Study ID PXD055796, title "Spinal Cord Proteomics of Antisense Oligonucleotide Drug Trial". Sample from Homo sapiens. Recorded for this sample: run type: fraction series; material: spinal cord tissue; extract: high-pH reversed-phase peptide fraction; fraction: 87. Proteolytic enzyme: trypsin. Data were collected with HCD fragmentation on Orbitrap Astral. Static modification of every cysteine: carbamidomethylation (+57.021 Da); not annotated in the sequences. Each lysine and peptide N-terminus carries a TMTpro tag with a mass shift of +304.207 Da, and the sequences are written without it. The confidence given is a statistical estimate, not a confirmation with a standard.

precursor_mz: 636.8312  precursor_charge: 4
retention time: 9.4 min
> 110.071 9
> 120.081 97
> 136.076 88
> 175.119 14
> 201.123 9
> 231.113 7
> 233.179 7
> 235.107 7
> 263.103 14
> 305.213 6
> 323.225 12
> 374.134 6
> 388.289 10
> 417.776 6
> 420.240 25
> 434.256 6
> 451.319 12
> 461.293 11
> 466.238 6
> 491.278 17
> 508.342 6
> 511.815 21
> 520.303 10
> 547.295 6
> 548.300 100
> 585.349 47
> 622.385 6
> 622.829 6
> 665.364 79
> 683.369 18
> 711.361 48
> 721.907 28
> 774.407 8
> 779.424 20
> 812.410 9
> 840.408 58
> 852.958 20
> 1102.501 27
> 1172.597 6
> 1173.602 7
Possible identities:
- DAGYEFDICFTSVQKR (0.99)
Molecular formula: C101[13C]14H176N24[15N]4O34S; Theoretical neutral mass: 2543.2976 Da; Cleavages seen: 13 of 15; Taxon: Homo sapiens; Order not fixed by the main ion series: V13-K15
Peak assignments: 548.300 (b3) | 120.081 (Imm-F) | 136.076 (Imm-Y) | 665.364 (y8²⁺) | 840.408 (b5) | 711.361 (b4) | 585.349 (y7²⁺) | 721.907 (y9²⁺) | 1102.501 (b7) | 420.240 (b1) | 511.815 (y6²⁺) | 852.958 (y11²⁺) | 779.424 (y10²⁺) | 683.369 (a4) | 491.278 (b2) | 263.103 (internal FD) | 175.119 (y1) | 461.293 (y5²⁺) | 520.303 (a3) | 812.410 (a5) | 235.107 (internal FD-CO) | 417.776 (y4²⁺) | 305.213 (whole tag)